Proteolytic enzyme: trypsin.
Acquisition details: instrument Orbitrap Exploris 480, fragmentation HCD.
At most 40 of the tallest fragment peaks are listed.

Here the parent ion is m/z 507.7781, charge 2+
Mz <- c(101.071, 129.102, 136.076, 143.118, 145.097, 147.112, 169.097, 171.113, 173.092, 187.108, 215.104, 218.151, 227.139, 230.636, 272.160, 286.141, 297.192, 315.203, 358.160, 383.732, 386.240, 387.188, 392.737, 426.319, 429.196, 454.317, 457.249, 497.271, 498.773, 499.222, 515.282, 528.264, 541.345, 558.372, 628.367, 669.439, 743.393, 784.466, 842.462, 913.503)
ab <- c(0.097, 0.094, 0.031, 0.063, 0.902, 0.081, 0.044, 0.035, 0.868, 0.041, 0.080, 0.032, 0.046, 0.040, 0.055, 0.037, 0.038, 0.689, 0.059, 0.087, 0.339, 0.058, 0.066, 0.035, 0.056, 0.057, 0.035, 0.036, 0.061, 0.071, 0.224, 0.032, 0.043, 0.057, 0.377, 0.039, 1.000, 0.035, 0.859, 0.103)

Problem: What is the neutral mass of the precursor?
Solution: Taking the proton mass 1.00728 off the m/z and then multiplying by 2 gives 1013.542 Da.

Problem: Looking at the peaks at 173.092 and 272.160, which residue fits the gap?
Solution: The match is valine (V): gap 99.068, residue mass 99.068.

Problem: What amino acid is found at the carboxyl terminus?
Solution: Lysine, i.e. K.

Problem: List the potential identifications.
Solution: TAVDLEAPAK
Estimated probability: 0.99

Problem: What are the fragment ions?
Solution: 147.11 y1, 218.15 y2, 315.20 y3, 386.24 y4, 515.28 y5, 628.37 y6, 743.39 y7, 842.46 y8, 913.50 y9, 457.25 y9++, 173.09 b2, 272.16 b3, 387.19 b4, 129.10 y1-H2O, 297.19 y3-H2O, 497.27 y5-H2O, 145.10 a2, 498.77 prec-H2O++, 143.12 int(AV-CO), 169.10 int(AP), 171.11 int(AV), 187.11 int(VD-CO), 215.10 int(VD), 286.14 int(AVD), 358.16 int(DLE), 429.20 int(DLEA)

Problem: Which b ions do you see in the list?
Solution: b2, b3 and b4.

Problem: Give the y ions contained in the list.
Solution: y1, y2, y3, y4, y5, y6, y7, y8 and y9.

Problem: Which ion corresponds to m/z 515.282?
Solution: The m/z 515.282 peak is y5, meaning the last 5 residues (EAPAK), charge 1+.